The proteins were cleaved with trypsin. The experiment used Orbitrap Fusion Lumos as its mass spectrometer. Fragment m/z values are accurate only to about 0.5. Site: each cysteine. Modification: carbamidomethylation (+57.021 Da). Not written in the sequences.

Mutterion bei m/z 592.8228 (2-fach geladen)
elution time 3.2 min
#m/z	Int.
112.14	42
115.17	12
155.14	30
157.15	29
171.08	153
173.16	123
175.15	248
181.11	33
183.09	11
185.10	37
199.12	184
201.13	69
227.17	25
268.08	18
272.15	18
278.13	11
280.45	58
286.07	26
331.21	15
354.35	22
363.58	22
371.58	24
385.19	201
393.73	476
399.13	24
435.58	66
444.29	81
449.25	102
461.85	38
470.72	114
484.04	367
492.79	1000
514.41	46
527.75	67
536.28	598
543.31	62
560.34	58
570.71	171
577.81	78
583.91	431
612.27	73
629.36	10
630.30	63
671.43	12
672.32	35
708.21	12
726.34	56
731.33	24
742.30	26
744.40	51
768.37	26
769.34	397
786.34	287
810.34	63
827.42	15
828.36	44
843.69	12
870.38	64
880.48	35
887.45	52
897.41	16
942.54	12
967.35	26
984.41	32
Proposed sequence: LSPTPEQTRR (high, 99%)
Formula: C49H85N17O17; Bonds covered: 7 of 9; Stretches of unproven order: P5-E6, Q7-T8
Fragment matches:
y1-H2O	157.15
a2	173.16
y1	175.15
b2	201.13
y2	331.21
y6-H2O++ or y6-NH3++	385.19
y6++	393.73
b4	399.13
y7++	444.29
y8-H2O++	484.04
y8++	492.79
y9++	536.28
y4-NH3	543.31
y4	560.34
precursor-H2O++	583.91
y5-NH3	672.32
y6-H2O	768.37
y6-NH3	769.34
y6	786.34
y7-NH3	870.38
y7	887.45
y8	984.41